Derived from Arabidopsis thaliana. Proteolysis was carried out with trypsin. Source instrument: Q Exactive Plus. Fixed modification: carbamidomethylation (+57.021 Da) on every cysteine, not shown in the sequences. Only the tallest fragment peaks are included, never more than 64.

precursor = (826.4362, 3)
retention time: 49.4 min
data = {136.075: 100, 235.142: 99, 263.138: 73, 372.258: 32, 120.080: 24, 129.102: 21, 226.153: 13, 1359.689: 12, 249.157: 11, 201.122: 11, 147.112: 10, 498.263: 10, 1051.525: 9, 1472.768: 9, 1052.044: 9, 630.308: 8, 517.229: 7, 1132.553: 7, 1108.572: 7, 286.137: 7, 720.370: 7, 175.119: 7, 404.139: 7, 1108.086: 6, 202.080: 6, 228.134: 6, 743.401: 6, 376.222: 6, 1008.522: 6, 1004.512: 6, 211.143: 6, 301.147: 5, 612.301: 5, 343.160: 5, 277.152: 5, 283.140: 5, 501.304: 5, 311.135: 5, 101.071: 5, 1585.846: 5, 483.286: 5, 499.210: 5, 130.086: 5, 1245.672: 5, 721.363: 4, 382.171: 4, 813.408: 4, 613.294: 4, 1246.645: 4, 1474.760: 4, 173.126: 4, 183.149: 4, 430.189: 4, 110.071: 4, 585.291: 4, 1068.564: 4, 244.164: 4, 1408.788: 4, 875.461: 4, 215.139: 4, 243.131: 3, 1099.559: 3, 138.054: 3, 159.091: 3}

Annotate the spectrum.
147.112 y_1, 372.258 y_3, 501.304 y_4, 875.461 y_7, 1004.512 y_8, 1132.553 y_9, 1245.672 y_10, 1359.689 y_11, 1472.768 y_12, 1585.846 y_13, 1051.525 y_18++, 1108.086 y_19++, 263.138 b_2, 376.222 b_3, 129.102 y_1-H2O, 130.086 y_1-NH3, 483.286 y_4-H2O, 1068.564 y_9-CH4SO, 1099.559 y_19-NH3++, 235.142 a_2, 173.126 internal-LS-CO, 201.122 internal-LS, 202.080 internal-SN, 215.139 internal-LE-CO, 226.153 internal-PK, 228.134 internal-LN, 243.131 internal-LE, 249.157 internal-YL-CO, 277.152 internal-YL, 343.160 internal-NDL, 404.139 internal-SSND, 430.189 internal-SNDL, 101.071 imm. Q, 136.075 imm. Y

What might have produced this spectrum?
VYLSSNDLLLNLQEM[Oxidation]NLEPKK - very high

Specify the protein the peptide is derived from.
Prohibitin-2, mitochondrial (PHB2, Q9ZNT7), residues 266 to 286; it is shared, with other genes numbering 1.

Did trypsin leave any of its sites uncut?
The enzyme failed to cut after K20, giving a count of 1.